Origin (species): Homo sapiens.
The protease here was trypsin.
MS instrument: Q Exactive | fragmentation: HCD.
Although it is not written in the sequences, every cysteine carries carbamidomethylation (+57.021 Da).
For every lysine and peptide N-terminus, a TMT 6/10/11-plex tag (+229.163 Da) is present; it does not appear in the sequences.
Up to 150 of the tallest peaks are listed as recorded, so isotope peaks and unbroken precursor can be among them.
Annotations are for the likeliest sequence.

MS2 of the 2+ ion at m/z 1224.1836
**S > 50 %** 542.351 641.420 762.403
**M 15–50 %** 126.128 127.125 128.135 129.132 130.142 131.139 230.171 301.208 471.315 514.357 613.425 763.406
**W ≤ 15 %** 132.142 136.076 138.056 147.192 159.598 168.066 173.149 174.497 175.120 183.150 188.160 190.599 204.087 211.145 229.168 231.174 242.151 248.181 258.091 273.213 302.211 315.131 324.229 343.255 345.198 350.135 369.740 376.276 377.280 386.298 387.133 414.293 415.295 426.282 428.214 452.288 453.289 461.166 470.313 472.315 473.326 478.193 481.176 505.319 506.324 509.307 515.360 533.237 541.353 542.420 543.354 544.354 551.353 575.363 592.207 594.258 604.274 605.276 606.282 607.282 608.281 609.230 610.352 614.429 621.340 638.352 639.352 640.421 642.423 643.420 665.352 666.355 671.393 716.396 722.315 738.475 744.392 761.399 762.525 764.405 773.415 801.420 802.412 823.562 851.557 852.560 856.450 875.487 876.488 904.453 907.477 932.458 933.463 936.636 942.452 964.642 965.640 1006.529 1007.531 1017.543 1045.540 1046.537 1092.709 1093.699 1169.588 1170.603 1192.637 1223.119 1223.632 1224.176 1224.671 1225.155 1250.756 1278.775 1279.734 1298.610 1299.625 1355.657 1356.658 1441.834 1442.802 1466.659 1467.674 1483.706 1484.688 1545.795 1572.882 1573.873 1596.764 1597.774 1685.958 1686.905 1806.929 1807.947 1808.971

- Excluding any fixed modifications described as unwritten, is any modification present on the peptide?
  The answer is no.

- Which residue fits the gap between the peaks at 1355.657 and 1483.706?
  A residue mass of 128.059, that of glutamine (Q), matches the observed gap of 128.049.

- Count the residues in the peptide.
  18 residues.

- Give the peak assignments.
  376.276 y(1) +K, 505.319 y(2) +E, 665.352 y(3) +C, 762.403 y(4) +P, 875.487 y(5) +I, 1006.529 y(6) +M, 1169.588 y(7) +Y, 1355.657 y(9) +GE, 1483.706 y(10) +Q, 1806.929 y(13) +PLI, 1017.543 y(16)++ +GAV, 301.208 b(1) +A, 414.293 b(2) +I, 471.315 b(3) +G, 542.351 b(4) +A, 641.420 b(5) +V, 738.475 b(6) +P, 851.557 b(7) +L, 964.642 b(8) +I, 1092.709 b(9) +Q, 1278.775 b(11) +GE, 1441.834 b(12) +Y, 1572.882 b(13) +M, 1685.958 b(14) +I, 744.392 y(4)-H2O, 273.213 a(1), 386.298 a(2), 514.357 a(4), 613.425 a(5), 823.562 a(7), 1224.176 p++, 183.150 PL-CO internal, 211.145 PL internal, 242.151 IQ internal, 258.091 PC internal, 315.131 QGE internal, 324.229 PLI internal, 350.135 GEY internal, 387.133 PCE internal, 428.214 IQGE internal, 452.288 PLIQ internal, 478.193 QGEY internal, 481.176 GEYM internal, 509.307 PLIQG internal, 638.352 PLIQGE internal, 136.076 imm(Y), 230.171 cleaved tag, 126.128 reporter ion, 127.125 reporter ion, 128.135 reporter ion, 129.132 reporter ion, 130.142 reporter ion, 131.139 reporter ion, 132.142 reporter ion isotope, 231.174 cleaved tag isotope, 302.211 b(1) isotope, 377.280 y(1) isotope, 415.295 b(2) isotope, 453.289 PLIQ internal isotope, 472.315 b(3) isotope, 506.324 y(2) isotope, 515.360 a(4) isotope, 543.354 b(4) isotope, 544.354 b(4) 2nd isotope, 614.429 a(5) isotope, 639.352 PLIQGE internal isotope, 642.423 b(5) isotope, 666.355 y(3) isotope, 763.406 y(4) isotope, 764.405 y(4) 2nd isotope, 852.560 b(7) isotope, 876.488 y(5) isotope, 965.640 b(8) isotope, 1007.531 y(6) isotope, 1224.671 p++ isotope, 1356.658 y(9) isotope, 1573.873 b(13) isotope, 1807.947 y(13) isotope

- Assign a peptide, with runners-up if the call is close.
    AIGAVPLIQGEYMIPCEK (confidence 99%)